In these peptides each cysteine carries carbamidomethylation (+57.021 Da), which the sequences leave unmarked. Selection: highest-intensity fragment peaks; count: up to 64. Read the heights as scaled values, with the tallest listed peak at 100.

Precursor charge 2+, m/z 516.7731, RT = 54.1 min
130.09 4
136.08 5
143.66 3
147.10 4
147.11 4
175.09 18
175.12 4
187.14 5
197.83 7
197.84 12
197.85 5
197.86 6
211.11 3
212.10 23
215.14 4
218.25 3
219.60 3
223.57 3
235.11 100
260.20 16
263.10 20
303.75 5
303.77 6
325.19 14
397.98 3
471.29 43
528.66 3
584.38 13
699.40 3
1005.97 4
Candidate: DFADIPNLK (0.99)
Modified residues: none; Calculated mass: 1031.5288 Da; Intensity explained: 69%; Bond coverage: 6 of 8; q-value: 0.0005; Protein: Mimecan (OGN, F6PVJ6); Organism: Equus caballus; Residues the ladder does not order: D1-F2, P6-N7
Ions assigned:
- 235.11: a2+
- 471.29: y4+
- 212.10: int(PN)
- 263.10: b2+
- 260.20: y2+
- 325.19: int(IPN)
- 584.38: y5+
- 130.09: y1-NH3+
- 147.11: y1+
- 699.40: y6+

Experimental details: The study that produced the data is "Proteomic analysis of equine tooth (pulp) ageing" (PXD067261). Organism(s): Equus caballus. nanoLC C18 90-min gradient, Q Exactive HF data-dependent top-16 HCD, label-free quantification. Recorded for this sample: material: dental pulp of cheek tooth; extract: guanidine hydrochloride extract. The protein sample was treated with trypsin for digestion. Instrument used: Q Exactive HF.